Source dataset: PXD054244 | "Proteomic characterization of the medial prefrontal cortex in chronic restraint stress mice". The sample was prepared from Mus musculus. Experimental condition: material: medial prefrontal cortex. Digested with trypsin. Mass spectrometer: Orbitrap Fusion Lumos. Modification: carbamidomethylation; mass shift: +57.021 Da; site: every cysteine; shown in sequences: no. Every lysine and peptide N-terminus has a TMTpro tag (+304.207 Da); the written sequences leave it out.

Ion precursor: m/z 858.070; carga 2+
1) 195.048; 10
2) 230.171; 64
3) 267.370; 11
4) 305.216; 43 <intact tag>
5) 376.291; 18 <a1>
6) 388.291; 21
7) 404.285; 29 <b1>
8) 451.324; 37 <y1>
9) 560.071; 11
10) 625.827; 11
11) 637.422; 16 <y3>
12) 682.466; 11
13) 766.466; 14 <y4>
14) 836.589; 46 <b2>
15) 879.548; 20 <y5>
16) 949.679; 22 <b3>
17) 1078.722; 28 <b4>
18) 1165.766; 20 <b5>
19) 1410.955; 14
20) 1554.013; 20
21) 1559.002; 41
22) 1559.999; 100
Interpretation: VKIESVK
Conf.: very strong
Chemical formula: C60[13C]21H142N12[15N]6O20; Monoisotopic mass: 1714.1174 Da; Share of listed intensity explained: 48%; Cleavages seen: 6 of 6; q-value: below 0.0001; Protein: Microtubule-associated protein 2 (Map2, P20357); Position in protein: 1724-1730; Species: Mus musculus; Observed mass: 1714.125 Da